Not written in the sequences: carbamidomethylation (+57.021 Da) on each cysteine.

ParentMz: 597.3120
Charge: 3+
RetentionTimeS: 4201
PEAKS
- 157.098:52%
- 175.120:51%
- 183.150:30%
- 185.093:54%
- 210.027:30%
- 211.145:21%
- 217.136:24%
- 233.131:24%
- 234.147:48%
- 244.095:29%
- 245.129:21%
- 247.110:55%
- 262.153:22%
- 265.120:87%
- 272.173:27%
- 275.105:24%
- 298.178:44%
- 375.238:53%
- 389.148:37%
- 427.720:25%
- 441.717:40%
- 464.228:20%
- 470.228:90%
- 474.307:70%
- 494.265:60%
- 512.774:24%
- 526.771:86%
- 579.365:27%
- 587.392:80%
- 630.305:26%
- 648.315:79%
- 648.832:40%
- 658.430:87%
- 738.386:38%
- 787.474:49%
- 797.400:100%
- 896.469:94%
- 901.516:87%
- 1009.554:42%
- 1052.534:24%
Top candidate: RYSGPSPHGLPFPYSK (good)
Modifications: none
Elemental formula: C84H120N22O22
Monoisotopic mass: 1788.8948 Da
Mass error: +10.8 ppm
Explained intensity: 29%
Cleavages seen: 7 of 15
Neutral mass: 1788.914 Da
Identified fragments: y2 +SK 234.147, y4 +PY 494.265, y6 +PF 738.386, b4 464.228, b6 +PS 648.315, b8²⁺ +PH 441.717, b9²⁺ +G 470.228, b10 +L 1052.534, b10²⁺ 526.771, b12²⁺ +PF 648.832, b6-H2O 630.305

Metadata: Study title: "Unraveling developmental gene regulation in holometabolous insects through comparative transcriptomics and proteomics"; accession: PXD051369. The sample was taken from Bombyx mori. Sample conditions: material: whole animal; time: egg, freshly laid (white); stage: egg. Digestion: trypsin. Mass spectrometer Orbitrap Exploris 480, fragmentation HCD.